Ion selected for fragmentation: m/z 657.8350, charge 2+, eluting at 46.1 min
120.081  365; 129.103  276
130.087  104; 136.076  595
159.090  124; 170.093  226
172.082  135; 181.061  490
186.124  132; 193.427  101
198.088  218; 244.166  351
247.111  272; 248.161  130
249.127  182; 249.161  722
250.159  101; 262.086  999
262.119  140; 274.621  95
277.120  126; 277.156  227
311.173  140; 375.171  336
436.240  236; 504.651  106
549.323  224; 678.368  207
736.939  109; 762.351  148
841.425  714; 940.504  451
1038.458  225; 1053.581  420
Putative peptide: NM(ox)LVYEISTTK [0.99]
Modifications: oxidation on M2 | Molecular formula: C57H95N13O20S | Monoisotopic mass: 1313.6537 Da | Error: +1.3 ppm | Backbone bonds with an ion: 7 of 10 | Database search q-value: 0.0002 | Protein match: DNA, SC005 (AO090005000385, Q2USL0) | Protein positions: 149-159 | Neutral mass: 1313.655 Da | Residues whose order the peaks leave open: N1-M2, S8-T9, T10-K11
Fragment ions: 262.086 = b2, 841.425 = y7, 136.076 = imm. Y, 940.504 = y8, 1053.581 = y9, 375.171 = b3, 129.103 = y1-18, 436.240 = y4, 549.323 = y5, 198.088 = b2-64, 678.368 = y6, 311.173 = b3-64, 248.161 = y2, 130.087 = y1-17

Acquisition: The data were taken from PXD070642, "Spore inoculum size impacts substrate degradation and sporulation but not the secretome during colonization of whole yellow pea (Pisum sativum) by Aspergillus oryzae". Organisms in this study: Lathyrus oleraceus and Aspergillus oryzae RIB40. Sample conditions: material: aqueous extract of colonized pea; time: 7 days; medium: whole yellow pea (solid-state fermentation). Protease: trypsin. The data come from Orbitrap Exploris 480.